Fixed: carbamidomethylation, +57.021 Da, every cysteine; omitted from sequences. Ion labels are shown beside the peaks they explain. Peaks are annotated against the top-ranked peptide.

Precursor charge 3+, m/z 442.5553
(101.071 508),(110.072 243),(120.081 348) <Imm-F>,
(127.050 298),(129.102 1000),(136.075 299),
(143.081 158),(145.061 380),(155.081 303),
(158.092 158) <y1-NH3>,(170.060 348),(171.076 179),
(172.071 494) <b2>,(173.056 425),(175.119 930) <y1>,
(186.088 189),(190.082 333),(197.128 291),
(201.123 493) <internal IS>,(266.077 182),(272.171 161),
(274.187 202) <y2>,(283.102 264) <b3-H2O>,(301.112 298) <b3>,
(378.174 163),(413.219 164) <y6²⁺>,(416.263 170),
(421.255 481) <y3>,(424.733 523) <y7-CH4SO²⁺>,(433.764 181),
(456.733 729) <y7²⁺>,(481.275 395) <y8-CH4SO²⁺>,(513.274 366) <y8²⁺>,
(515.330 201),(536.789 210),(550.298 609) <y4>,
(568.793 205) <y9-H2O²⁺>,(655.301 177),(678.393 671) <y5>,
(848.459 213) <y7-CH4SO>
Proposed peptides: {"NGEISM(+15.99)KEFVR": "99%"}
Monoisotopic mass: 1324.6445 Da
Precursor mass error: -0.4 ppm
Bond coverage: 9 of 10
Observed mass: 1324.644 Da
Residues the ladder does not order: N1-G2

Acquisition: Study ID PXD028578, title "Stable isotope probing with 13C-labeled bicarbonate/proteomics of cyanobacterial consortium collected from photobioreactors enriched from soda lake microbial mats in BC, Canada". Source species: Phormidium sp. OSCR. The sample: material: cell pellet; treatment: 13C-bicarbonate (2% 13C); setting: stirred photobioreactor, 16:8 h light:dark. The digesting enzyme was trypsin. For these measurements the instrument was Q Exactive and fragmentation was done by HCD.